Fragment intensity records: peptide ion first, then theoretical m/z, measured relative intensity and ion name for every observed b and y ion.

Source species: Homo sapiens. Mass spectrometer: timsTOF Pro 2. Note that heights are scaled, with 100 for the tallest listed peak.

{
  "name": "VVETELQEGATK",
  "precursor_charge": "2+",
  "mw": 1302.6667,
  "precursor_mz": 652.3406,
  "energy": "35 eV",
  "mass": [376.2191, 505.2617, 746.4043, 875.4469, 976.4946, 1105.5371, 1204.6056],
  "RelativeIntensity": [100, 55, 56, 51, 20, 35, 41],
  "annotation": ["y4", "y5", "y7", "y8", "y9", "y10", "y11"]
}

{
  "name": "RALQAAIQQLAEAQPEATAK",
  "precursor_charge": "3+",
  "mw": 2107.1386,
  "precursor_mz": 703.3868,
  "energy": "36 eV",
  "mass": [319.1976, 341.2296, 390.2347, 469.2881, 490.7854, 540.3253, 547.3275, 582.8460, 611.3624, 616.3301, 647.3673, 724.4464, 744.3887, 815.4258, 852.5050, 944.4683, 980.5636, 981.5238, 1015.5055, 1093.6477, 1128.5895, 1256.6481, 1293.7274],
  "RelativeIntensity": [45, 53, 44, 35, 37, 14, 70, 50, 40, 78, 100, 58, 60, 35, 38, 38, 42, 37, 50, 41, 22, 29, 6],
  "annotation": ["y3", "b3", "y4", "b4", "b9^2", "b5", "b10^2", "b11^2", "b6", "y6", "b12^2", "b7", "y7", "y8", "b8", "y9", "b9", "b19^2", "y10", "b10", "y11", "y12", "b12"]
}

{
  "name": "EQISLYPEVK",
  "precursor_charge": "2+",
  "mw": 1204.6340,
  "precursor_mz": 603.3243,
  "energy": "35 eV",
  "mass": [258.1085, 375.2238, 472.2766, 635.3399, 748.4240, 835.4560, 948.5400],
  "RelativeIntensity": [54, 34, 100, 37, 25, 66, 41],
  "annotation": ["b2", "y3", "y4", "y5", "y6", "y7", "y8"]
}

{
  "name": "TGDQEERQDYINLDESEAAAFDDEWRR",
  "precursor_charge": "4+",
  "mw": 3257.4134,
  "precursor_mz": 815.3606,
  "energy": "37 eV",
  "mass": [530.2205, 583.2729, 611.7522, 618.7914, 683.3127, 725.3157, 761.3689, 781.8577, 791.3500, 839.3712, 848.8635, 905.4056, 944.4068, 962.4270, 1059.4337, 1222.4971, 1449.6240],
  "RelativeIntensity": [70, 50, 35, 60, 53, 72, 8, 64, 60, 60, 48, 93, 41, 100, 24, 52, 20],
  "annotation": ["b9^2", "y9^2", "b10^2", "y10^2", "y11^2", "b12^2", "y5", "b13^2", "y13^2", "b14^2", "y14^2", "y15^2", "b8", "y16^2", "b9", "b10", "b12"]
}